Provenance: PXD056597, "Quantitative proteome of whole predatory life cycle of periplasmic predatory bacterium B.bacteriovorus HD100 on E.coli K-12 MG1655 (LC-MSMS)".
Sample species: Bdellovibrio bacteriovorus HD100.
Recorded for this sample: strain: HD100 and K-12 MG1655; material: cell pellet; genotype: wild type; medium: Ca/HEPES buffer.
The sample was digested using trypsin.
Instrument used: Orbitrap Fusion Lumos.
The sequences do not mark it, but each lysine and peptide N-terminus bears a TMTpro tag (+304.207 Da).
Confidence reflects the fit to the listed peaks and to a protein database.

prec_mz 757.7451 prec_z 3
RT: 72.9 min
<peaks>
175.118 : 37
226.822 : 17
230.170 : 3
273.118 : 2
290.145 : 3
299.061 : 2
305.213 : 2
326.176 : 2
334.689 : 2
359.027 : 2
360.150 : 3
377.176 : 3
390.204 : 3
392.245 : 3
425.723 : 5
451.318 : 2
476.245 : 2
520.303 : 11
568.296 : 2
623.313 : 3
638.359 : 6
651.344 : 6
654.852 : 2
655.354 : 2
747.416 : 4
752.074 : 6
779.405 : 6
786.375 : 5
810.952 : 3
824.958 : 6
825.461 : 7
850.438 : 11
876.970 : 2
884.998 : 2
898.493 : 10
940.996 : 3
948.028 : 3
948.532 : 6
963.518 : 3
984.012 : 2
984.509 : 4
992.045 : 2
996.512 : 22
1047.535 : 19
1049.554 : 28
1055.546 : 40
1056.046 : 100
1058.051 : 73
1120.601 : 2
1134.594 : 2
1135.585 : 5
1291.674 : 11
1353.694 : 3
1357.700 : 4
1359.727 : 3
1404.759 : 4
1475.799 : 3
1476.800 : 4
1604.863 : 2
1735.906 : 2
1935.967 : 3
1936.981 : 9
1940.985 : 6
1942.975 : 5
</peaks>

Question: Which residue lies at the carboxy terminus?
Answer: Arginine, written R.

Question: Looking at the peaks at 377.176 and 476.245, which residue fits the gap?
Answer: The distance between the peaks is 99.069, which fits the residue mass of valine (V), 99.068.

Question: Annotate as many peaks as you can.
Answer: y1 at 175.118, y2 at 290.145, y3 at 377.176, y4 at 476.245, y5 at 623.313, y6 at 786.375, y8 at 996.512, y11(2+) at 654.852, b1 at 392.245, b2 at 520.303, b3 at 651.344, b4 at 779.405, b5 at 850.438, b6 at 963.518, b9(2+) at 638.359, b12(2+) at 824.958, b13(2+) at 898.493, b14(2+) at 948.028, y2-NH3 at 273.118, y3-NH3 at 360.150, y9-H2O at 1134.594, y9-NH3 at 1135.585, y9-NH3(2+) at 568.296, y11-NH3 at 1291.674, y12-NH3 at 1404.759, y13-NH3 at 1475.799, precursor-NH3(3+) at 752.074, tag ion at 305.213, y11(2+) isotope at 655.354, b12(2+) isotope at 825.461, b14(2+) isotope at 948.532, y13-NH3 isotope at 1476.800

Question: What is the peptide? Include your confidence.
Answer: SQMQAIGVRPIYFVSDR
Certainty: 99%